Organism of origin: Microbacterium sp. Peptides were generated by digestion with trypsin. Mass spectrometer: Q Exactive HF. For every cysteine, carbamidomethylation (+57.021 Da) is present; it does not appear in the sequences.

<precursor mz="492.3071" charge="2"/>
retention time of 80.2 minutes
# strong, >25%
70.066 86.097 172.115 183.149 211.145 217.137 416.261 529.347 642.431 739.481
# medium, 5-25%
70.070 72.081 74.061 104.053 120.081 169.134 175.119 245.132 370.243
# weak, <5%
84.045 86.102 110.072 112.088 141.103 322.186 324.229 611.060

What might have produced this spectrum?
MIPLIGALR
Probability correct: 99%
Could also be: none

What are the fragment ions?
  217.137 a2
  70.066 P immonium
  529.347 y5
  739.481 y7
  86.097 L/I immonium
  183.149 int(IP-CO)
  211.145 int(IP)
  416.261 y4
  642.431 y6
  104.053 M immonium
  175.119 y1
  245.132 b2
  370.243 y7(2+)
  112.088 R-NH3 immonium
  324.229 int(IPL)

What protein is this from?
Glyceraldehyde-3-phosphate dehydrogenase (NMQ05_12475, A0ACD4B3L6, Microbacterium maritypicum), residues 21 to 29; number of other genes with the same peptide: 2.

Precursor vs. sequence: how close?
Referenced to the computed m/z of 492.3072, the error is -0.1 ppm.

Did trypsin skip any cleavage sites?
No site was missed.